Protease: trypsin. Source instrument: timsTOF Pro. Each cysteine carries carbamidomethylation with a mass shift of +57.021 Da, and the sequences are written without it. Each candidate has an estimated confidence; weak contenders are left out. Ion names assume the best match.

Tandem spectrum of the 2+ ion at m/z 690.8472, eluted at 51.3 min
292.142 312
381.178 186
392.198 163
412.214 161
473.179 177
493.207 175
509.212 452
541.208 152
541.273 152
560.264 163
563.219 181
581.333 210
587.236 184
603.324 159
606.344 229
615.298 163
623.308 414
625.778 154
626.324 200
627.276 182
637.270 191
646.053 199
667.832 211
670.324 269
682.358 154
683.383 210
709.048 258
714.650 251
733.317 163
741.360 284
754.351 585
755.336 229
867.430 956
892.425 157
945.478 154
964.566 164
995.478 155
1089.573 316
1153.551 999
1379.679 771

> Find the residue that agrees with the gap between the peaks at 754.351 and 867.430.
The interval measures 113.079 and matches leucine or isoleucine (L/I), residue mass 113.084.

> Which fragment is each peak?
  381.178 y3
  623.308 y5
  741.360 b7-NH3
  754.351 y6
  867.430 y7
  995.478 y8
  1153.551 y10

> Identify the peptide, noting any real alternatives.
1) NLGTQLMLEM(+15.99)SK, 99%

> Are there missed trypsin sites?
No.

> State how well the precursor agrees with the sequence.
The theoretical m/z is 690.8467, which gives an error of +0.7 ppm.